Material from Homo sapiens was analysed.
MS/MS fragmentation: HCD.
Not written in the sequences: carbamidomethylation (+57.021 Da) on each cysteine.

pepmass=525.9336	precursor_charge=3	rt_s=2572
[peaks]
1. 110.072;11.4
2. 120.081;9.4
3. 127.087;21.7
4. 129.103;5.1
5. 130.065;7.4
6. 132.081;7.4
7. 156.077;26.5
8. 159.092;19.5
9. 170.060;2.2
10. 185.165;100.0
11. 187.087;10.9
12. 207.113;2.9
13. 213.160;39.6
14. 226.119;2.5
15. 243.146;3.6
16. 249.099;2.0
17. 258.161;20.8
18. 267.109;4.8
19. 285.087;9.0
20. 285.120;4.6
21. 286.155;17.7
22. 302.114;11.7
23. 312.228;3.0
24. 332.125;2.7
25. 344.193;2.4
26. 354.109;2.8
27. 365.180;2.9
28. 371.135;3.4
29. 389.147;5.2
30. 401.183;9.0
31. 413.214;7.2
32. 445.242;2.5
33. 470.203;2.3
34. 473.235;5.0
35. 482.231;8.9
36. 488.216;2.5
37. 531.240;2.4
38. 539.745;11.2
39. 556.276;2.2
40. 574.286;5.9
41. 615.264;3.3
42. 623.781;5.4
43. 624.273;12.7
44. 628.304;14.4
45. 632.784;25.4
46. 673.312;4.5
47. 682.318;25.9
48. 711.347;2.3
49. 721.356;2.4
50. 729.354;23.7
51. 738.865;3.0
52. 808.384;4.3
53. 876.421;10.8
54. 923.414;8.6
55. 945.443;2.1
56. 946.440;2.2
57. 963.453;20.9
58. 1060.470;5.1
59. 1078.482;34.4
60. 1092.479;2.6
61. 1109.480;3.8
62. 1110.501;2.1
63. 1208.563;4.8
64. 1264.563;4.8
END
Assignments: 156.077 -> y1 +H, 285.120 -> y2 +E, 413.214 -> y3 +K, 207.113 -> y3(2+), 628.304 -> y5 +TN, 729.354 -> y6 +T, 365.180 -> y6(2+), 876.421 -> y7 +F, 963.453 -> y8 +S, 482.231 -> y8(2+), 1078.482 -> y9 +D, 539.745 -> y9(2+), 1264.563 -> y10 +W, 632.784 -> y10(2+), 682.318 -> y11(2+) +V, 738.865 -> y12(2+) +I, 213.160 -> b2 +VI, 312.228 -> b3 +V, 267.109 -> y2-18, 711.347 -> y6-18, 945.443 -> y8-18, 1060.470 -> y9-18, 623.781 -> y10-18(2+), 624.273 -> y10-17(2+), 673.312 -> y11-18(2+), 185.165 -> a2, 243.146 -> int NK, 258.161 -> int VW-28, 286.155 -> int VW, 302.114 -> int WD, 344.193 -> int TNK, 371.135 -> int WDS-18, 389.147 -> int WDS, 401.183 -> int VWD, 445.242 -> int TTNK, 473.235 -> int TNKE, 488.216 -> int VWDS, 110.072 -> H immonium, 120.081 -> F immonium, 159.092 -> W immonium, 946.440 -> y8-18 M+1
Proposed peptide: VIVWDSFTTNKEH
Certainty: 99%
Theoretical neutral mass: 1574.7729 Da; Precursor mass error: +3.8 ppm; Backbone bonds with an ion: 11 of 12; Source protein: Guanine nucleotide-binding protein subunit beta-5 (GNB5, O14775); Organism: Homo sapiens; Observed mass: 1574.779 Da; Order not shown by the fragments: T9-N10